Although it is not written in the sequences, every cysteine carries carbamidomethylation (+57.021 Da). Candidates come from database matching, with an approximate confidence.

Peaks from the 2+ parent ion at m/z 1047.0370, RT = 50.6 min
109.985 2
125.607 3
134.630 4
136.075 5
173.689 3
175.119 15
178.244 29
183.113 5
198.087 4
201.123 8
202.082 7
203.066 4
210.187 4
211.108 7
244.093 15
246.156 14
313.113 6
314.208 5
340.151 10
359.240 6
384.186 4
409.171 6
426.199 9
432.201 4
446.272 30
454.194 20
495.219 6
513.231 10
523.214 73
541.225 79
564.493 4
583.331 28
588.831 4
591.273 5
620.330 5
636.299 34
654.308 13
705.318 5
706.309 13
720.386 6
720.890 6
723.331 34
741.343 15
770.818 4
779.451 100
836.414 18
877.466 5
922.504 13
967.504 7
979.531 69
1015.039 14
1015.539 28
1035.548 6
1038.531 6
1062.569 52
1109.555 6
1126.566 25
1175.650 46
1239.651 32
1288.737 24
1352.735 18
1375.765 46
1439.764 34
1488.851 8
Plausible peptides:
1. (-18.01)-EVENSLSLLMSEPVHSIAR (0.75)
Neutral mass: 2092.059 Da
Ion assignments: 779.45 y7, 541.23 b5, 523.21 b5-H2O, 636.30 b6-H2O, 723.33 b7-H2O, 1439.76 y13, 1239.65 y11, 446.27 y4, 583.33 y5, 1126.57 y10, 454.19 b4, 836.41 b8-H2O, 1352.74 y12, 175.12 y1, 244.09 internal-EN, 741.34 b7, 246.16 y2, 654.31 b6, 513.23 a5, 340.15 b3, 426.20 a4, 201.12 internal-SL, 202.08 internal-NS, 967.50 b9, 211.11 b2, 720.89 y13^2+ iso1, 359.24 y3, 1038.53 parent-NH3^2+, 720.39 y13^2+, 314.21 internal-LSL, 620.33 y11^2+, 183.11 a2, 877.47 y16^2+

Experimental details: The sample was sourced from Prevotella intermedia ATCC 25611 = DSM 20706. Sample details: strain: ATCC 25611. Protein digestion was performed with trypsin. Acquisition was done on Orbitrap Fusion Lumos.